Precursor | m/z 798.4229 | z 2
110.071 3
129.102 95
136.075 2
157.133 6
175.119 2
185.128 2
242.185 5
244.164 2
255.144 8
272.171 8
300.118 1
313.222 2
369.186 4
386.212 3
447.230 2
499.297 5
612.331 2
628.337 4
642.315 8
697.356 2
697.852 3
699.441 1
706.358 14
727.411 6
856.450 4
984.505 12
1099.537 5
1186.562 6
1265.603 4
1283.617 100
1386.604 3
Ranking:
1) ALKPSDQEVELNPR | secure, 99%
Formula: C68H114N20O24
Monoisotopic mass: 1594.8315 Da
Backbone bonds with an ion: 12 of 13
Peak identities:
110.071 3 unassigned
129.102 95 unassigned
136.075 2 unassigned
157.133 6 a2
175.119 2 y1
185.128 2 b2
242.185 5 int LK
244.164 2 unassigned
255.144 8 y2-NH3
272.171 8 y2
300.118 1 int PSD
313.222 2 b3
369.186 4 y3-NH3
386.212 3 y3
447.230 2 unassigned
499.297 5 y4
612.331 2 b6
628.337 4 y5
642.315 8 y11++
697.356 2 y12-H2O++
697.852 3 y12-NH3++
699.441 1 unassigned
706.358 14 y12++
727.411 6 y6
856.450 4 y7
984.505 12 y8
1099.537 5 y9
1186.562 6 y10
1265.603 4 y11-H2O
1283.617 100 y11
1386.604 3 unassigned

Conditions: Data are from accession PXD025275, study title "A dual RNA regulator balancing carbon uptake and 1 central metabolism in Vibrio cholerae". The sample originates from Vibrio cholerae O1 biovar El Tor str. N16961. Recorded for this sample: material: cell lysate immunoprecipitate; genotype: wild type with SPA-tagged vcdP over-expression plasmid; treatment: anti-FLAG pull-down; medium: LB; time: mid-log phase. Protein digestion was performed with trypsin. Precursors were fragmented using HCD; instrument: Q Exactive Plus.